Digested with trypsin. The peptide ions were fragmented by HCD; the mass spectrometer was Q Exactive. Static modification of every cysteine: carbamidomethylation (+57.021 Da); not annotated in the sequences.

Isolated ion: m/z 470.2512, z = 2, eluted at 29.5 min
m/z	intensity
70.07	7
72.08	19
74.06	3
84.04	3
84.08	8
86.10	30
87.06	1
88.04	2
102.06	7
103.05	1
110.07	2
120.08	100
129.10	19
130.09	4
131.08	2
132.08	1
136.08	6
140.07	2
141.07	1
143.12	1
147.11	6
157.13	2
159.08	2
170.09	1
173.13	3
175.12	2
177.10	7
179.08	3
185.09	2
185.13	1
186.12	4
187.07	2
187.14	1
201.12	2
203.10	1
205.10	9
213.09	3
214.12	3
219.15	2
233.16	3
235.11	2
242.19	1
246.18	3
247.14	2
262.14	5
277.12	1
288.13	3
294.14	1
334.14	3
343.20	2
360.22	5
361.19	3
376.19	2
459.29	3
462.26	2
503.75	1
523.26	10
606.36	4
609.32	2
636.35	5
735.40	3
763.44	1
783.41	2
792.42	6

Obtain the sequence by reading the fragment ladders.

A precursor at m/z 470.2512 with charge 2+ means a neutral mass of 938.488 Da.

y ladder as read from the C-terminus, with water plus a proton (19.018) as the base:
y1 147.11: +128.09 = K
y2 246.18: +99.07 = V
y3 360.22: +114.04 = N
y4 459.29: +99.07 = V
y5 606.36: +147.07 = F
y6 735.40: +129.04 = E
y7 792.42: +57.02 = G
Intact peptide (MH+) less the final y ion: 147.08 = F

The b series goes from the N-terminus, and its starting value is a proton (1.007):
b2 205.10: +204.09 = maybe F + G; order not shown
b3 334.14: +129.04 = E

Sequence matched: FGEFVNVK (theoretical mass 938.486 Da).

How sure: firm
Annotation:
immonium V 72.08
immonium E-H2O 84.04
immonium K-NH3 84.08
immonium N 87.06
immonium E 102.06
immonium F 120.08
y1-H2O+ 129.10
y1-NH3+ 130.09
y1+ 147.11
a2+ 177.10
internal VN-CO 186.12
internal GE 187.07
b2+ 205.10
internal VN 214.12
internal FV-CO 219.15
y2+ 246.18
internal FV 247.14
internal EF 277.12
b3+ 334.14
y3-NH3+ 343.20
y3+ 360.22
internal FVN 361.19
y4+ 459.29
y5+ 606.36
y6+ 735.40
y7+ 792.42
Probably co-isolated: GTFIFNSR [z=2] - b2+ 159.08, y1+ 175.12, y3+ 376.19, y4+ 523.26, y5+ 636.35, y6+ 783.41